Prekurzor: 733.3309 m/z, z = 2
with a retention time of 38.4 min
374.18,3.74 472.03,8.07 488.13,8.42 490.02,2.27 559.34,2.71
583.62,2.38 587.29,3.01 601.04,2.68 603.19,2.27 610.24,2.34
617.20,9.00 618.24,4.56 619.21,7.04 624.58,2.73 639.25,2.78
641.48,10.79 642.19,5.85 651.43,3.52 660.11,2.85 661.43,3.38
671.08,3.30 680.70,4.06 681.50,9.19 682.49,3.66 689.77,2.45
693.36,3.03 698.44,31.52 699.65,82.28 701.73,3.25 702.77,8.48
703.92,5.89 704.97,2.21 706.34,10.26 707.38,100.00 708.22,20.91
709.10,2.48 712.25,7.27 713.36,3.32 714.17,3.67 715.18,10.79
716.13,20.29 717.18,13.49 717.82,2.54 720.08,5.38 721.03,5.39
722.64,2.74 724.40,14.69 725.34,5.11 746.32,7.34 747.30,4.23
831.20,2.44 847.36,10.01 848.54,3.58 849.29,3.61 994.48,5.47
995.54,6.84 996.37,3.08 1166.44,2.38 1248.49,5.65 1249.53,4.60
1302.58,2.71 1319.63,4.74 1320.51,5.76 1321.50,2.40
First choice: ALDGDFTEENRAQ
Confidence: 99%
Modified residues: none
Formula: C60H92N18O25
Error: -0.6 ppm
Matched intensity: 22%
Bonds covered: 10 of 12
Measured neutral mass: 1464.647 Da
Specificity: one end was not made by the enzyme
Stretches of unproven order: A1-L2, G4-D5
Peaks accounted for: y3 at 374.18, y4 at 488.13, y5 at 617.20, y6 at 746.32, y7 at 847.36, y8 at 994.48, y10 at 1166.44, y11++ at 641.48, b5 at 472.03, b6 at 619.21, b8 at 849.29, b11 at 1248.49, b12 at 1319.63, b12-NH3 at 1302.58, precursor-H2O++ at 724.40, y5 isotope at 618.24, y6 isotope at 747.30, y7 isotope at 848.54, b11 isotope at 1249.53

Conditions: Digestion: trypsin. MS2 fragmentation method: CID. Expect fragment mass errors of up to 0.5 m/z.